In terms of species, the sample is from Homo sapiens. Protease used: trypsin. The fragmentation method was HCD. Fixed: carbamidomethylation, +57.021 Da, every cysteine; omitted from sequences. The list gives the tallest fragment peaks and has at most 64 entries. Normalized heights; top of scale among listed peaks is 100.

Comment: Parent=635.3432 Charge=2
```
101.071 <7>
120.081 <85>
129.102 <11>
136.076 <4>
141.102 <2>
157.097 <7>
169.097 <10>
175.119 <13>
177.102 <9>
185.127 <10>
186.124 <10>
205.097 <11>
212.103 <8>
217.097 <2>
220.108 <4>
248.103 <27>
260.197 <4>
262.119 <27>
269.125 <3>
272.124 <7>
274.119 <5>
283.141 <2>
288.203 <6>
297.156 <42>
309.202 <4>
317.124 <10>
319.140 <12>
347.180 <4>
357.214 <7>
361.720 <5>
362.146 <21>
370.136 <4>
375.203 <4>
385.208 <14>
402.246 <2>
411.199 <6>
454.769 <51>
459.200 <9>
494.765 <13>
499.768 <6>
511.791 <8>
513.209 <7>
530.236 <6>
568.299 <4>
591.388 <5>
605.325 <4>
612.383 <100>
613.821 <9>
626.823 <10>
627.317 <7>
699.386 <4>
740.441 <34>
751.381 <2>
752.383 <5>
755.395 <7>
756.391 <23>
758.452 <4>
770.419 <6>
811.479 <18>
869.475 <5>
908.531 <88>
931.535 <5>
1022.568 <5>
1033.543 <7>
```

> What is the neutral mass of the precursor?
M = (m/z − 1.00728) × 2 = 1268.672 Da.

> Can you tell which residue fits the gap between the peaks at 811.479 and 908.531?
The residue matching the gap of 97.052 is proline (P), residue mass 97.053.

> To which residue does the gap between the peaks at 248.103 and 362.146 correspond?
The peaks are 114.043 apart, matching asparagine (N) with residue mass 114.043.

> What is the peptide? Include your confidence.
1) (carb)-GFNPAQPLNIR [0.90]

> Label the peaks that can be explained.
101.071 imm(Q), 120.081 imm(F), 141.102 internal PA-CO, 169.097 internal PA, 175.119 y1, 212.103 internal NP, 220.108 a2, 248.103 b2, 262.119 internal FN, 283.141 internal NPA, 288.203 y2, 297.156 internal PAQ, 362.146 b3, 402.246 y3, 411.199 internal NPAQ, 454.769 y8 2+, 459.200 b4, 511.791 y9 2+, 513.209 b5-NH3, 530.236 b5, 612.383 y5, 626.823 precursor-NH3 2+, 740.441 y6, 811.479 y7, 908.531 y8, 1022.568 y9

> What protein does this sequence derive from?
Nuclear pore complex protein Nup160 (NUP160, Q12769), residues 690 to 700.

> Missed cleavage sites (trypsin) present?
No missed cleavages.

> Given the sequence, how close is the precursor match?
Since the calculated m/z is 635.3386, the error works out to +7.3 ppm.

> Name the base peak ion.
Ion: y5. m/z: 612.383. Corresponds to the last 5 residues (PLNIR), charge 1+.